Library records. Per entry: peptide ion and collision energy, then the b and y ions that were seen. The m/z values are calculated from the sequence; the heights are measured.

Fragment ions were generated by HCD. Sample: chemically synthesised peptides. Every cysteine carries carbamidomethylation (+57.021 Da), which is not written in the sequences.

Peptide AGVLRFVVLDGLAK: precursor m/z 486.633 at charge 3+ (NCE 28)
129.07 : 12 [b_2]
147.11 : 8 [y_1]
218.15 : 16 [y_2]
228.13 : 9 [b_3]
249.16 : 3 [b_5^2]
252.14 : 1 [y_5^2]
322.70 : 7 [b_6^2]
331.23 : 2 [y_3]
341.22 : 1 [b_4]
372.23 : 15 [b_7^2]
388.26 : 30 [y_4]
421.77 : 5 [b_8^2]
478.31 : 1 [b_9^2]
481.29 : 1 [y_9^2]
497.32 : 8 [b_5]
503.28 : 46 [y_5]
535.82 : 1 [b_10^2]
559.34 : 12 [y_10^2]
564.33 : 1 [b_11^2]
615.88 : 70 [y_11^2]
616.37 : 100 [y_6]
620.87 : 1 [b_12^2]
644.39 : 21 [b_6]
665.42 : 37 [y_12^2]
693.93 : 73 [y_13^2]
715.43 : 36 [y_7]
743.46 : 30 [b_7]
814.50 : 3 [y_8]
842.52 : 15 [b_8]
955.61 : 1 [b_9]
961.57 : 1 [y_9]
1127.66 : 1 [b_11]
1240.74 : 1 [b_12]

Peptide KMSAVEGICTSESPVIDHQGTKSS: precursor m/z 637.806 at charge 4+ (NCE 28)
106.05 : 37 [y_1]
193.08 : 9 [y_2]
419.21 : 7 [y_12^3]
488.73 : 15 [b_9^2]
517.28 : 19 [b_5]
524.92 : 8 [y_15^3]
536.28 : 13 [y_10^2]
578.27 : 23 [y_16^3]
584.80 : 50 [y_11^2]
628.32 : 100 [y_12^2]
646.32 : 14 [b_6]
692.84 : 37 [y_13^2]
703.34 : 82 [b_7]
736.35 : 67 [y_14^2]
744.36 : 11 [y_7]
786.88 : 74 [y_15^2]
816.43 : 57 [b_8]
859.39 : 25 [y_8]
866.89 : 61 [y_16^2]
902.93 : 42 [b_17^2]
976.46 : 23 [b_9]
1168.60 : 12 [y_11]

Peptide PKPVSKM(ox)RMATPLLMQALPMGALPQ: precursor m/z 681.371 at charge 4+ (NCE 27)
147.08 : 17 [y_1]
226.15 : 10 [b_2]
244.13 : 100 [y_2]
357.21 : 3 [y_3]
485.27 : 2 [y_5]
485.27 : 2 [b_13^3]
522.97 : 4 [b_14^3]
566.65 : 6 [b_15^3]
609.33 : 28 [b_16^3]
622.34 : 4 [b_11^2]
633.01 : 26 [b_17^3]
670.71 : 7 [b_18^3]
703.06 : 3 [b_19^3]
713.37 : 39 [y_7]
727.40 : 9 [b_13^2]
765.75 : 4 [b_21^3]
783.95 : 28 [b_14^2]
784.44 : 23 [b_7]
789.42 : 5 [b_22^3]
826.45 : 5 [y_8]
849.47 : 18 [b_15^2]
913.50 : 13 [b_16^2]
949.01 : 34 [b_17^2]
1005.56 : 27 [b_18^2]
1183.63 : 9 [b_22^2]

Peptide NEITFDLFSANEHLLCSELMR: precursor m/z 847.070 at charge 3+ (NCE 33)
175.12 : 53 [y_1]
244.09 : 100 [b_2]
357.18 : 41 [b_3]
419.24 : 10 [y_3]
458.22 : 12 [b_4]
635.32 : 11 [y_5]
780.37 : 41 [y_13^2]
795.35 : 16 [y_6]
853.90 : 36 [y_14^2]
908.43 : 55 [y_7]
910.45 : 38 [y_15^2]
967.96 : 43 [y_16^2]
1021.52 : 35 [y_8]
1041.49 : 17 [y_17^2]
1092.02 : 35 [y_18^2]
1158.58 : 32 [y_9]

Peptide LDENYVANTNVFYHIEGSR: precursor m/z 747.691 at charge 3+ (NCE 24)
175.12 : 3 [y_1]
229.12 : 19 [b_2]
358.16 : 10 [b_3]
431.21 : 4 [y_7^2]
448.22 : 5 [y_4]
472.20 : 10 [b_4]
504.75 : 5 [y_8^2]
561.30 : 7 [y_5]
611.30 : 6 [y_10^2]
635.27 : 15 [b_5]
661.83 : 11 [y_11^2]
698.36 : 9 [y_6]
718.85 : 28 [y_12^2]
734.34 : 5 [b_6]
754.37 : 100 [y_13^2]
803.90 : 73 [y_14^2]
861.42 : 6 [y_7]
885.43 : 31 [y_15^2]
942.46 : 20 [y_16^2]
1006.98 : 13 [y_17^2]
1008.49 : 17 [y_8]
1064.49 : 10 [y_18^2]

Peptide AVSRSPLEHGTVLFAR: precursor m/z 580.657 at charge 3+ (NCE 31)
171.11 : 14 [b_2]
175.12 : 42 [y_1]
246.16 : 4 [y_2]
258.14 : 8 [b_3]
299.67 : 3 [b_6^2]
356.21 : 3 [b_7^2]
393.22 : 10 [y_3]
414.25 : 4 [b_4]
420.73 : 2 [b_8^2]
450.76 : 52 [y_8^2]
489.26 : 42 [b_9^2]
501.28 : 6 [b_5]
506.31 : 20 [y_4]
515.28 : 8 [y_9^2]
517.77 : 30 [b_10^2]
568.30 : 21 [b_11^2]
605.38 : 25 [y_5]
617.83 : 12 [b_12^2]
620.35 : 8 [y_11^2]
663.86 : 3 [y_12^2]
706.42 : 32 [y_6]
711.41 : 26 [b_7]
747.91 : 2 [b_14^2]
763.45 : 100 [y_7]
785.43 : 17 [y_14^2]
834.96 : 2 [y_15^2]
840.46 : 89 [b_8]
900.51 : 15 [y_8]
977.52 : 3 [b_9]
1029.55 : 5 [y_9]

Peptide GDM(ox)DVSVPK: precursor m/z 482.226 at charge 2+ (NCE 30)
147.11 : 9 [y_1]
173.06 : 7 [b_2]
244.17 : 100 [y_2]
320.09 : 7 [b_3]
343.23 : 5 [y_3]
396.20 : 12 [y_7^2]
430.27 : 21 [y_4]
435.12 : 7 [b_4]
453.72 : 3 [y_8^2]
529.33 : 11 [y_5]
534.19 : 4 [b_5]
621.22 : 2 [b_6]
644.36 : 25 [y_6]
720.29 : 1 [b_7]
791.40 : 9 [y_7]

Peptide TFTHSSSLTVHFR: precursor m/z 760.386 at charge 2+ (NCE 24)
175.12 : 15 [y_1]
249.12 : 17 [b_2]
322.19 : 16 [y_2]
459.25 : 30 [y_3]
487.23 : 25 [b_4]
558.31 : 12 [y_4]
585.80 : 69 [y_10^2]
636.33 : 100 [y_11^2]
659.36 : 23 [y_5]
673.33 : 11 [b_12^2]
748.33 : 12 [b_7]
772.45 : 15 [y_6]
859.48 : 22 [y_7]
946.51 : 62 [y_8]
962.46 : 11 [b_9]
1033.54 : 72 [y_9]
1061.53 : 14 [b_10]
1170.60 : 18 [y_10]
1198.59 : 11 [b_11]
1345.65 : 12 [b_12]

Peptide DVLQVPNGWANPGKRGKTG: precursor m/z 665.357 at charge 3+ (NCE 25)
215.10 : 22 [b_2]
328.19 : 11 [b_3]
456.25 : 16 [b_4]
555.31 : 13 [b_5]
614.83 : 4 [y_12^2]
671.85 : 2 [y_13^2]
720.38 : 100 [y_14^2]
769.91 : 39 [y_15^2]
800.47 : 2 [y_8]
833.94 : 30 [y_16^2]
890.48 : 19 [y_17^2]
914.52 : 2 [y_9]

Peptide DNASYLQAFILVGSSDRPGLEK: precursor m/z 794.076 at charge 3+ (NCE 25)
147.11 : 10 [y_1]
230.08 : 63 [b_2]
301.11 : 31 [b_3]
388.15 : 13 [b_4]
572.80 : 4 [y_11^2]
629.34 : 4 [y_12^2]
664.29 : 6 [b_6]
685.89 : 6 [y_13^2]
699.41 : 6 [y_6]
759.42 : 25 [y_14^2]
794.94 : 64 [y_15^2]
858.97 : 81 [y_16^2]
915.51 : 100 [y_17^2]
988.51 : 6 [y_9]
997.04 : 85 [y_18^2]
1040.56 : 91 [y_19^2]
1045.53 : 23 [y_10]
1076.08 : 45 [y_20^2]
1144.60 : 10 [y_11]
1257.68 : 12 [y_12]
1370.76 : 8 [y_13]